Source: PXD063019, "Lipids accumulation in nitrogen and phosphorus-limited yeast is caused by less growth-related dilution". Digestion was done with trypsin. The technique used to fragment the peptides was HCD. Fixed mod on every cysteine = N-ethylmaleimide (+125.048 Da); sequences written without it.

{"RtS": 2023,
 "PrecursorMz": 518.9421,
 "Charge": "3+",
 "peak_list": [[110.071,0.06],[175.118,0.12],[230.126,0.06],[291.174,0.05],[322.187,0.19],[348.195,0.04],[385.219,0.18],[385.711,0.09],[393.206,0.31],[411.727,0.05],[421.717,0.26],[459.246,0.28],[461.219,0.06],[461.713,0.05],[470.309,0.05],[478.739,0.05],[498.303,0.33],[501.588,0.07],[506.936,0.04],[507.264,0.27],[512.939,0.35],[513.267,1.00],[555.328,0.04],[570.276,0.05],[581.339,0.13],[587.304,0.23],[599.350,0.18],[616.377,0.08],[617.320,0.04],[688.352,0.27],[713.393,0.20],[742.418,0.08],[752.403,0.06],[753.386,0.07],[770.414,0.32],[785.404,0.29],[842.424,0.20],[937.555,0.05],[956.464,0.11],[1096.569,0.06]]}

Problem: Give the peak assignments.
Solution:
m/z 175.118: y1
m/z 322.187: y2
m/z 459.246: y3
m/z 230.126: y3 2+
m/z 587.304: y4
m/z 688.352: y5
m/z 785.404: y6
m/z 393.206: y6 2+
m/z 842.424: y7
m/z 421.717: y7 2+
m/z 956.464: y8
m/z 478.739: y8 2+
m/z 385.219: b3
m/z 498.303: b4
m/z 599.350: b5
m/z 713.393: b6
m/z 770.414: b7
m/z 385.711: b7 2+
m/z 1096.569: b10
m/z 617.320: b11 2+
m/z 570.276: y4-NH3
m/z 581.339: b5-H2O
m/z 291.174: b5-H2O 2+
m/z 348.195: b6-H2O 2+
m/z 752.403: b7-H2O
m/z 753.386: b7-NH3
m/z 470.309: a4
m/z 742.418: a7
m/z 512.939: parent-H2O 3+
m/z 513.267: parent-NH3 3+
m/z 110.071: immonium H

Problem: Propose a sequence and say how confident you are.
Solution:
* RDLITNGPTQHFR - 99%

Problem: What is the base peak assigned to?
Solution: Ion: parent-NH3 3+. m/z: 513.267. Corresponds to the whole peptide after loss of ammonia.

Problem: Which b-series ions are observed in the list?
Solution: b3, b4, b5, b6, b7, b10 and b11.

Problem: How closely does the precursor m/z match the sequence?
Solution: Referenced to the computed m/z of 518.9427, the error is -1.2 ppm.

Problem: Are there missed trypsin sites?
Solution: The enzyme failed to cut after R1, giving a count of 1.